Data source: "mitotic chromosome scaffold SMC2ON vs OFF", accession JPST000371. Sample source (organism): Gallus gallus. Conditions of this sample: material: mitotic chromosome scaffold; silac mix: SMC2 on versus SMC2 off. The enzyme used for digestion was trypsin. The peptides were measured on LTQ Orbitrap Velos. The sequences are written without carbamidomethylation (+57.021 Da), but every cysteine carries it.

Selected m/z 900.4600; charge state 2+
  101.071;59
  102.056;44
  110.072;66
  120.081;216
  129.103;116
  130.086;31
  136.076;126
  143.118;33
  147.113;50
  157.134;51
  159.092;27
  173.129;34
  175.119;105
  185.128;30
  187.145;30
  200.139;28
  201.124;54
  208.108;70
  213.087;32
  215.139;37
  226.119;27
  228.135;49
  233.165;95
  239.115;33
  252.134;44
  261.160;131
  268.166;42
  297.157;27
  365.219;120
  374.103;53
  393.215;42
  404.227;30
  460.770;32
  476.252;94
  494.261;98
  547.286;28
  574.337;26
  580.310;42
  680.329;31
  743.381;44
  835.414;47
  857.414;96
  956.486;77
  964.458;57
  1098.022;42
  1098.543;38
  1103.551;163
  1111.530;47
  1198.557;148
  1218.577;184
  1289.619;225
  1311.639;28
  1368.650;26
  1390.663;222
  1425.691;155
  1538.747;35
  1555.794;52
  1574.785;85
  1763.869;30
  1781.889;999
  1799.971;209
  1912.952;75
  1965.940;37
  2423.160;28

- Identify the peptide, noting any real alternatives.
  QPALTADFVNYYLER
Assignment confidence: very likely

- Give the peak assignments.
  [(1289.62, "y10"), (1390.66, "y11"), (120.08, "immonium F"), (1218.58, "y9"), (1103.55, "y8"), (136.08, "immonium Y"), (175.12, "y1"), (494.26, "b5-NH3"), (857.41, "y6"), (1574.79, "y13"), (956.49, "y7"), (208.11, "b2-H2O"), (101.07, "a1"), (743.38, "y5"), (102.06, "immonium E"), (393.22, "b4-NH3"), (580.31, "y4"), (680.33, "b7-NH3"), (297.16, "b3"), (226.12, "b2")]

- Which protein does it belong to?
  PHD finger protein 14 (PHF14, A0A8V0XAW4), residues 566 to 580 (not unique: other genes encoding it, 1).

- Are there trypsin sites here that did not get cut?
  None.

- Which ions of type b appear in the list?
  b2 and b3.